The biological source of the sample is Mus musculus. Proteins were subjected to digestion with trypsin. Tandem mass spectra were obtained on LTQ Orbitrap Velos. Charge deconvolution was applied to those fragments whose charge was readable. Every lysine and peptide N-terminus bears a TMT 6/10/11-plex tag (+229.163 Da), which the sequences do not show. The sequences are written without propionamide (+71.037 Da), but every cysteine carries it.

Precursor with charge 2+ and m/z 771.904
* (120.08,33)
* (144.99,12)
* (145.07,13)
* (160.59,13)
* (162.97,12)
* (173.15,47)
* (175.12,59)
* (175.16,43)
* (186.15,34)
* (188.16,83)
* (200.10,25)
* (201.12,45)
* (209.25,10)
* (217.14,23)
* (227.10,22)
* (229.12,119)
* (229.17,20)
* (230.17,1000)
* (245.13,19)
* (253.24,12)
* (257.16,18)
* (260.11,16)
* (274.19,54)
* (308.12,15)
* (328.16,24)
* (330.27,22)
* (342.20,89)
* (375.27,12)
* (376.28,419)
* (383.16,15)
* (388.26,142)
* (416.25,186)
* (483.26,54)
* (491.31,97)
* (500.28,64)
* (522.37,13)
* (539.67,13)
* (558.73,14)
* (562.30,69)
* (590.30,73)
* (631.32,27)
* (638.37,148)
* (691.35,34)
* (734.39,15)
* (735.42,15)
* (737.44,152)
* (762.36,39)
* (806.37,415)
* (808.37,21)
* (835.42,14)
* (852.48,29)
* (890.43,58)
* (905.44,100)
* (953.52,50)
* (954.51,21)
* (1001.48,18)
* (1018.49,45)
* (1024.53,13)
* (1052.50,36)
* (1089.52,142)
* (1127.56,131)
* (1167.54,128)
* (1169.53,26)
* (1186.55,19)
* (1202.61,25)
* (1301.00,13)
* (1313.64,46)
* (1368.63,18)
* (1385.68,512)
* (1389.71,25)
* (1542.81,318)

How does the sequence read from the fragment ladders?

The precursor is at m/z 771.904, its charge is 2+, and its neutral mass is 1541.793 Da.

y series, reading in from the C-terminus, initial value water plus a proton (19.018):
y1 376.28: +357.26 = K(+229.16)
y2 491.31: +115.03 = D
y3 638.37: +147.06 = F
y4 737.44: +99.07 = V
y5 852.48: +115.04 = D
y6 953.52: +101.04 = T
y7 1127.56: +174.04 = C(+71.04)
From the end of the y ladder to the whole peptide (MH+): 415.24 = W with the terminal +229.16

b fragments, read from the N-terminus, starting with one proton (1.007):
b1 416.25: +415.24 = W with the terminal +229.16
b2 590.30: +174.05 = C(+71.04)
b3 691.35: +101.05 = T
b4 806.37: +115.02 = D
b5 905.44: +99.07 = V
b6 1052.50: +147.06 = F
b7 1167.54: +115.04 = D
Going from the last b ion to the whole peptide (MH+ minus water): 357.25 = K(+229.16)

The spectrum is assigned to WCTDVFDK, calculated mass 1541.795 Da.

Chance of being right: 99%
Labelled peaks:
- 230.17: whole tag
- 376.28: y1
- 806.37: b4
- 1542.81: p
- 416.25: b1
- 737.44: y4
- 638.37: y3
- 388.26: a1
- 1127.56: y7
- 1167.54: b7
- 905.44: b5
- 491.31: y2
- 590.30: b2
- 562.30: a2
- 953.52: y6
- 1052.50: b6
- 691.35: b3
- 120.08: F immonium
- 852.48: y5